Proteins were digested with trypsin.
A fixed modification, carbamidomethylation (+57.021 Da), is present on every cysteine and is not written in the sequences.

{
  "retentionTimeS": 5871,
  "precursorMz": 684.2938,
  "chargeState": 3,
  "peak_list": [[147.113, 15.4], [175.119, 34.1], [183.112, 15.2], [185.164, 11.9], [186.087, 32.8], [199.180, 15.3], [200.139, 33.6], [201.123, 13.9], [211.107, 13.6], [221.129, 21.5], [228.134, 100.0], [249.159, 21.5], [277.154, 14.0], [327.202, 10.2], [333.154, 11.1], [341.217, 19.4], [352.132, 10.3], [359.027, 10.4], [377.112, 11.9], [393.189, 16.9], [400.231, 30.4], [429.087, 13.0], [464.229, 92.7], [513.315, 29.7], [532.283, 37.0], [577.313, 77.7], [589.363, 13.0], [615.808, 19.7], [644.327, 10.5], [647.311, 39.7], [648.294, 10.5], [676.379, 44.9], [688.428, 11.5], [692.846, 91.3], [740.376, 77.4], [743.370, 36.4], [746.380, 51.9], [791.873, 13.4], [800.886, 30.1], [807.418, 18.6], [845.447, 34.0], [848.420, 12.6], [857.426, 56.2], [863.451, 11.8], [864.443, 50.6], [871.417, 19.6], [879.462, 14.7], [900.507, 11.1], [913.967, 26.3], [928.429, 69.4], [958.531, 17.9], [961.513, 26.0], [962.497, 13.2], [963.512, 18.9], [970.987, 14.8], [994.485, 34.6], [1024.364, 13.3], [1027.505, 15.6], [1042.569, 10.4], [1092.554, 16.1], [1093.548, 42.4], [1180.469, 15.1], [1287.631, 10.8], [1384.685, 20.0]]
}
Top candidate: ANFEGECSEVGMYLAM[Oxidation]AR
Probability: 80%
Lower-ranked matches: ANFQ[Deamidated]GECSEVGMYLAM[Oxidation]AR (confidence 10%)
Peak identities under the best match: 175.119 [y1]; 186.087 [b2]; 333.154 [b3]; 352.132 [GMY internal]; 377.112 [ECS internal]; 393.189 [y3]; 400.231 [y4-CH4SO]; 464.229 [y4]; 513.315 [y5-CH4SO]; 577.313 [y5]; 676.379 [y6-CH4SO]; 740.376 [y6]; 807.418 [y7-CH4SO]; 864.443 [y8-CH4SO]; 871.417 [y7]; 928.429 [y8]; 963.512 [y9-CH4SO]; 1024.364 [b9]; 1027.505 [y9]; 1092.554 [y10-CH4SO]; 1180.469 [b11]